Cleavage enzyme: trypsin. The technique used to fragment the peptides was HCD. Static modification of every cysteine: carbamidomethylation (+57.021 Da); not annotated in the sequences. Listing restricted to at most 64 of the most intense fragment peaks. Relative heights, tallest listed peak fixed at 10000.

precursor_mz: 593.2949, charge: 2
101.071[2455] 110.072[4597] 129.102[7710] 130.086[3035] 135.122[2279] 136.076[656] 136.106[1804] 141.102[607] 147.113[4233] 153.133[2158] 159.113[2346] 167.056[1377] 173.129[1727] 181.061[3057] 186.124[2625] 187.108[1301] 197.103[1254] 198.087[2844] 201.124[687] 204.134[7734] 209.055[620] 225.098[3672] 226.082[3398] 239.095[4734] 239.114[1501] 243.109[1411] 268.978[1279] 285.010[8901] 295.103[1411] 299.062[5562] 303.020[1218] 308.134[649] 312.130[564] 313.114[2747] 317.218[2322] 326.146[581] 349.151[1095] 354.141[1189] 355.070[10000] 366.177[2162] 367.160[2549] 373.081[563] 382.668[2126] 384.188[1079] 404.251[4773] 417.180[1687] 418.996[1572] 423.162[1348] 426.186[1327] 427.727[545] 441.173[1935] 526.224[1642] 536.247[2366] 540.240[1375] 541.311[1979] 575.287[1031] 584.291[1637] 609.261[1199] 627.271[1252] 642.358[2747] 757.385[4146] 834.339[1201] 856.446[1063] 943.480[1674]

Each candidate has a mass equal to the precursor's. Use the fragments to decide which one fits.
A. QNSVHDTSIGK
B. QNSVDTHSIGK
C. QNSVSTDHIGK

The answer is B, QNSVDTHSIGK. Match counts for b and y ions: 8 for A, 10 for B and 7 for C.

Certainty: 0.99
Peak identities: 147.113 y1; 204.134 y2; 317.218 y3; 404.251 y4; 541.311 y5; 642.358 y6; 757.385 y7; 856.446 y8; 943.480 y9; 243.109 b2; 129.102 y1-H2O; 130.086 y1-NH3; 186.124 y2-H2O; 187.108 y2-NH3; 225.098 b2-H2O; 226.082 b2-NH3; 312.130 b3-H2O; 313.114 b3-NH3; 526.224 b5-H2O; 627.271 b6-H2O; 382.668 b7-H2O^2; 426.186 b8-H2O^2; 101.071 a1; 584.291 prec-H2O^2; 173.129 internal-SI-CO; 201.124 internal-SI; 239.114 internal-TH; 308.134 internal-THS-H2O; 326.146 internal-THS; 354.141 internal-DTH; 441.173 internal-DTHS; 110.072 imm H